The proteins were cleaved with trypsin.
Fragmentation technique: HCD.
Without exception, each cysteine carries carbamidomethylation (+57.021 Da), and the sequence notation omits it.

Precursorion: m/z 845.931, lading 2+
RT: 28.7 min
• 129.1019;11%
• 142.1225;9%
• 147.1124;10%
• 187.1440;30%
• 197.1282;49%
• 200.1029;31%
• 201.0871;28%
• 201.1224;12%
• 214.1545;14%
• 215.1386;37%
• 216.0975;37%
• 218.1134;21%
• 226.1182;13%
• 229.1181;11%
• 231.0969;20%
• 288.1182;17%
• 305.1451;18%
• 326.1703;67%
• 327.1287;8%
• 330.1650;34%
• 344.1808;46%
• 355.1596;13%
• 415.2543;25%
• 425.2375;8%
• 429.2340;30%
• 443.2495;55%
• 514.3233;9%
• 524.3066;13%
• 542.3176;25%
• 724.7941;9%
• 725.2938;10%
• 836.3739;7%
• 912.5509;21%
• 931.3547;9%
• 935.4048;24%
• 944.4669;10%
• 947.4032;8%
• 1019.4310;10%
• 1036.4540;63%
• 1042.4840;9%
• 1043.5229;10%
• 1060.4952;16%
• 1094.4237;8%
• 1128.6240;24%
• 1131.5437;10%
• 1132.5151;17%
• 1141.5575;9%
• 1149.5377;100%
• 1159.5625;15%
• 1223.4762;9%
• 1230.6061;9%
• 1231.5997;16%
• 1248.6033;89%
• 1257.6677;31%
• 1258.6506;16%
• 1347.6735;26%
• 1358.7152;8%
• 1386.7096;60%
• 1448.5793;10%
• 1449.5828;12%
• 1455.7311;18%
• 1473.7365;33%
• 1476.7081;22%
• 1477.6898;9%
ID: ITEVVITRTDEESQA
Confidence: 99%
Mods: none
Chemical formula: C70H119N19O29
Monoisotopic mass: 1689.8421 Da
Matched intensity: 80%
Backbone bonds with an ion: 11 of 14
Neutral mass: 1689.847 Da
Order taken from the database: I1-T2, T9-D10, Q14-A15
Peak labels:
- y10, 1149.54
- y11, 1248.60
- b3-H2O, 326.17
- y9, 1036.45
- b12, 1386.71
- b4, 443.25
- b2-H2O, 197.13
- b3, 344.18
- b2, 215.14
- int SQ, 216.10
- int TEV, 330.17
- b13, 1473.74
- b11, 1257.67
- y2-H2O, 200.10
- a2, 187.14
- int TEVV, 429.23
- y2-NH3, 201.09
- y12, 1347.67
- b5, 542.32
- a4, 415.25
- b10, 1128.62
- y8, 935.40
- y13, 1476.71
- b8, 912.55
- y2, 218.11
- int TE, 231.10
- y3, 305.15
- b13-H2O, 1455.73
- y10-NH3, 1132.52
- y3-NH3, 288.12
- b5-H2O, 524.31
- int EV-CO, 201.12
- int EV, 229.12
- y9-NH3, 1019.43
- a5, 514.32
- a12, 1358.72
- b4-H2O, 425.24